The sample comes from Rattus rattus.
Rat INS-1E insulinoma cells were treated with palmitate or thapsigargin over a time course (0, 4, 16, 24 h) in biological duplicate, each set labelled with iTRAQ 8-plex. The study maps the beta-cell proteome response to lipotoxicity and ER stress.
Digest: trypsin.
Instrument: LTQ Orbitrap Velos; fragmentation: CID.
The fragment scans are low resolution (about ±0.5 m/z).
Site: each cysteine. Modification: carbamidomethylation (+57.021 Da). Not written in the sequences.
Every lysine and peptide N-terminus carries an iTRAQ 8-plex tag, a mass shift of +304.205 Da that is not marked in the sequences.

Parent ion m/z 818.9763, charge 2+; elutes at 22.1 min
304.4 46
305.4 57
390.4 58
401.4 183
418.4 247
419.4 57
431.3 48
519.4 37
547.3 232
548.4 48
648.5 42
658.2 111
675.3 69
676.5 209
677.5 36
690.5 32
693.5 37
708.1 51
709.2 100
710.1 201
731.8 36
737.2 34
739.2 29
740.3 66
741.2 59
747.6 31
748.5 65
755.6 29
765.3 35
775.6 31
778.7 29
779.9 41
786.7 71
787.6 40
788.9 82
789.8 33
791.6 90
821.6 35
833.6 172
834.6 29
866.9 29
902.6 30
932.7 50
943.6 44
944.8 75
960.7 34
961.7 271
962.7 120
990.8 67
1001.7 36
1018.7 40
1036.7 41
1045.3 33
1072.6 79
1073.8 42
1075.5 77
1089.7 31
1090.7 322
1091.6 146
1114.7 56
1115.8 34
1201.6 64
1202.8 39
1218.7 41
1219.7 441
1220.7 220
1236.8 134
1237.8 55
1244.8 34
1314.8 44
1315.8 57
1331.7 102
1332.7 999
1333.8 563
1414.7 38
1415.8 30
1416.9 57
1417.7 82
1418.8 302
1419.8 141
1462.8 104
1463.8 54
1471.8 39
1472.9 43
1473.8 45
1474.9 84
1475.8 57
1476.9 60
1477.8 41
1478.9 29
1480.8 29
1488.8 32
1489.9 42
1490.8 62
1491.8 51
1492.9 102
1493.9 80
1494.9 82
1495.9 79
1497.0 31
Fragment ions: 304.4 y2, 390.4 a1, 401.4 y3, 418.4 b1, 419.4 b1 iso1, 519.4 a2, 547.3 b2, 548.4 b2 iso1, 648.5 a3, 676.5 b3, 677.5 b3 iso1, 833.6 y4, 834.6 y4 iso1, 943.6 y5-H2O, 961.7 y5, 962.7 y5 iso1, 1072.6 y6-H2O, 1073.8 y6-H2O iso1, 1090.7 y6, 1091.6 y6 iso1, 1201.6 y7-H2O, 1202.8 y7-H2O iso1, 1218.7 b5-H2O, 1219.7 y7, 1220.7 y7 iso1, 1236.8 b5, 1237.8 b5 iso1, 1315.8 b6-H2O, 1462.8 b7, 1463.8 b7 iso1
Interpretation: LEEQKPER
Certainty: very strong, 99%
Competing matches: n/a
PTMs: only the fixed ones
Calculated monoisotopic mass: 1635.9405 Da
Cleavages seen: 7 of 7
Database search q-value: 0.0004
Measured neutral mass: 1635.938 Da